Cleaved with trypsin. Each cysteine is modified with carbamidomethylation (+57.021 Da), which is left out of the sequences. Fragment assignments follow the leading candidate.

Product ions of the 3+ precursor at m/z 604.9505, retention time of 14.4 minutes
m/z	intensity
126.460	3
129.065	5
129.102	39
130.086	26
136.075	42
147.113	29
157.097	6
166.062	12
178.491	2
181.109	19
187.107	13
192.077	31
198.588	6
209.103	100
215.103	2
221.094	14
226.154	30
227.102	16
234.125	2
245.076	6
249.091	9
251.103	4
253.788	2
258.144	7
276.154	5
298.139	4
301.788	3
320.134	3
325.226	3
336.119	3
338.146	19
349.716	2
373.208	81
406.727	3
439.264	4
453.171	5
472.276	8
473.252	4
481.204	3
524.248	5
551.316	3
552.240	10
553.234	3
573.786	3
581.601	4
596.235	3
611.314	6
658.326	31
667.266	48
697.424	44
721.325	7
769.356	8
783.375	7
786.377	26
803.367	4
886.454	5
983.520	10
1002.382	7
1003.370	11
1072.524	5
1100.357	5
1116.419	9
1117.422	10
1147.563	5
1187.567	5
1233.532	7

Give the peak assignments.
129.102 (y1-H2O+); 130.086 (y1-NH3+); 136.075 (immonium Y); 147.113 (y1+); 181.109 (a2+); 187.107 (y3++); 209.103 (b2+); 215.103 (internal-DV); 226.154 (internal-PK); 227.102 (internal-PE); 245.076 (internal-ED); 258.144 (y2-H2O+); 276.154 (y2+); 320.134 (b3-H2O+); 336.119 (internal-DYG); 338.146 (b3+); 373.208 (y3+); 439.264 (internal-NPKV); 453.171 (b4+); 472.276 (y4+); 481.204 (internal-HEDV); 524.248 (a5+); 551.316 (internal-PKVPE); 552.240 (b5+); 667.266 (b6+); 697.424 (y6+); 983.520 (y9+); 1002.382 (b9+); 1116.419 (b10+); 1117.422 (b10+ iso1)

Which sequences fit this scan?
AHEDVDYGDNPKVPEK (high, 99%)